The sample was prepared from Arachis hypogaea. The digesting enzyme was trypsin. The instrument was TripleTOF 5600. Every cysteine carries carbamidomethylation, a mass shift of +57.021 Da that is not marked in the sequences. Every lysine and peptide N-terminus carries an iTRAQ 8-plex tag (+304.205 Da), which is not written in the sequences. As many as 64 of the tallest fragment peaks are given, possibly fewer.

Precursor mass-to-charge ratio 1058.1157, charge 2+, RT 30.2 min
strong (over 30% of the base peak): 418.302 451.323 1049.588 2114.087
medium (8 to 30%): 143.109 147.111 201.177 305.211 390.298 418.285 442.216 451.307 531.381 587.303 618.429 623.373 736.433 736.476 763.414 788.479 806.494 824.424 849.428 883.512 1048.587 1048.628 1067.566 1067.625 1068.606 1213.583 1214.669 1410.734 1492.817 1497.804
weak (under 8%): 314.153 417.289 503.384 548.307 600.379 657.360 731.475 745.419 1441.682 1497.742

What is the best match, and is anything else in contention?
LLSSTNQPSFLGDK
Probability correct: 0.99

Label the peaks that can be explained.
305.211	intact tag
390.298	a1
418.302	b1
451.323	y1
503.384	a2
531.381	b2
623.373	y3
788.479	b5-H2O
806.494	b5
883.512	y5
1048.587	b7
1049.588	parent-NH3(2+)
1067.625	y7
1214.669	b9-H2O
1410.734	y10
1492.817	b11
1497.804	y11